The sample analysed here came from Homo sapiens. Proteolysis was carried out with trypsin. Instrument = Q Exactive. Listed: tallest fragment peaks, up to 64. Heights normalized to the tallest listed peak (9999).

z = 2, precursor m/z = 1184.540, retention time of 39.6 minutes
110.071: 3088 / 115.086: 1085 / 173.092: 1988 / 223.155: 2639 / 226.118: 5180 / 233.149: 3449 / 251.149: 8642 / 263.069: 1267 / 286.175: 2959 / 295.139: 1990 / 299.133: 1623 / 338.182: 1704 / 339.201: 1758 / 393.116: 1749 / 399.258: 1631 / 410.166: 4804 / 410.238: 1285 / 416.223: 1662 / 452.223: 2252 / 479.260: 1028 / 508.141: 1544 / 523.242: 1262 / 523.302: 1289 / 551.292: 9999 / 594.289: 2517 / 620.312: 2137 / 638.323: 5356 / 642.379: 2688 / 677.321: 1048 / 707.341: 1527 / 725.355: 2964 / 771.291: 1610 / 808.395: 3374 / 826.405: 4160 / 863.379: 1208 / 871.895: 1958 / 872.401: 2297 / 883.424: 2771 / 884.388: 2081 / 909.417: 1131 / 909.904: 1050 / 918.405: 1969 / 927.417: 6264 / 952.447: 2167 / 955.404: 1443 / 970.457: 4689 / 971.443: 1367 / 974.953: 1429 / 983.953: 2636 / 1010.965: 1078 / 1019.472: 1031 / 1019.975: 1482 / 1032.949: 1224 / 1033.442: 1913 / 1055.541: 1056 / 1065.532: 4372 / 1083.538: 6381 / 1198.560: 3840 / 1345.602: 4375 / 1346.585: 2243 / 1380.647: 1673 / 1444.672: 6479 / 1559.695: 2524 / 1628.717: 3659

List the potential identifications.
HLSNVSSTGSIDM[Oxidation]VDS[Phospho]PQLATL (99%)

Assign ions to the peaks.
233.149 is y2; 642.379 is y6; 251.149 is b2; 338.182 is b3; 452.223 is b4; 551.292 is b5; 638.323 is b6; 725.355 is b7; 826.405 is b8; 883.424 is b9; 970.457 is b10; 1083.538 is b11; 1198.560 is b12; 1345.602 is b13; 1444.672 is b14; 1559.695 is b15; 1032.949 is b19++; 286.175 is y3-H2O; 399.258 is y4-H2O; 620.312 is b6-H2O; 707.341 is b7-H2O; 808.395 is b8-H2O; 952.447 is b10-H2O; 1065.532 is b11-H2O; 1628.717 is b16-H3PO4; 927.417 is b18-H3PO4++; 983.953 is b19-H3PO4++; 1019.472 is b20-H3PO4++; 223.155 is a2; 1055.541 is a11; 173.092 is internal-AT; 226.118 is internal-PQ; 263.069 is internal-DM[Oxidation]; 339.201 is internal-PQL; 393.116 is internal-S[Phospho]PQ; 410.238 is internal-PQLA; 508.141 is internal-DS[Phospho]PQ; 110.071 is H immonium; 1019.975 is b20-H3PO4++ isotope; 1033.442 is b19++ isotope

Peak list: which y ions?
y2 and y6.